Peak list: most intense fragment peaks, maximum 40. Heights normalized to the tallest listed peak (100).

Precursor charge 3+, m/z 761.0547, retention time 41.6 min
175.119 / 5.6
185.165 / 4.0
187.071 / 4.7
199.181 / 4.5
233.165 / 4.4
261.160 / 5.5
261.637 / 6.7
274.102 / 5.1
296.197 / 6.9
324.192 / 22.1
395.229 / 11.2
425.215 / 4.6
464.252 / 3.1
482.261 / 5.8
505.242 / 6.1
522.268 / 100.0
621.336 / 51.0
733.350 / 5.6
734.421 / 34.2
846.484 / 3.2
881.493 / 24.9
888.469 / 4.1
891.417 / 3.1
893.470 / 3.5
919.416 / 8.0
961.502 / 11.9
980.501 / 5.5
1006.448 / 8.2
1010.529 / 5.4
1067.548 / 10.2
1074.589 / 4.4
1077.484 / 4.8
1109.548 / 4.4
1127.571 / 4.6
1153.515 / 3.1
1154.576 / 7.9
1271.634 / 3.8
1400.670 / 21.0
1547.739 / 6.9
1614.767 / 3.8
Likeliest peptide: (pyro)-QLVASGKPESFSGEFLVPSYR
Probability: 99%
Modified residues: cyclisation to pyroglutamate on the N-terminus
Elemental formula: C105H157N25O32
Intensity explained: 84%
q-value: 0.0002
Observed mass: 2280.142 Da
Order taken from the database: Q1-V3, G6-K7, P8-E9, S19-Y20
Fragment annotation: 175.119 (y1) | 425.215 (y3) | 522.268 (y4) | 261.637 (y4++) | 621.336 (y5) | 734.421 (y6) | 881.493 (y7) | 1010.529 (y8) | 1067.548 (y9) | 1154.576 (y10) | 1614.767 (y14) | 324.192 (b3) | 395.229 (b4) | 482.261 (b5) | 893.470 (b9) | 980.501 (b10) | 1127.571 (b11) | 1271.634 (b13) | 1400.670 (b14) | 1547.739 (b15) | 505.242 (y4-NH3) | 464.252 (b5-H2O) | 296.197 (a3) | 187.071 (GE internal) | 233.165 (FL-CO internal) | 261.160 (FL internal) | 274.102 (SGE internal)

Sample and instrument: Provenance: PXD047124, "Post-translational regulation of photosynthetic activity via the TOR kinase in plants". Origin (species): Nicotiana benthamiana. Sample details: material: leaf; treatment: biotin labelling; time: 30 min; extract: streptavidin enrichment of biotinylated proteins. Digested with trypsin. Which instrument and fragmentation? Q Exactive and HCD.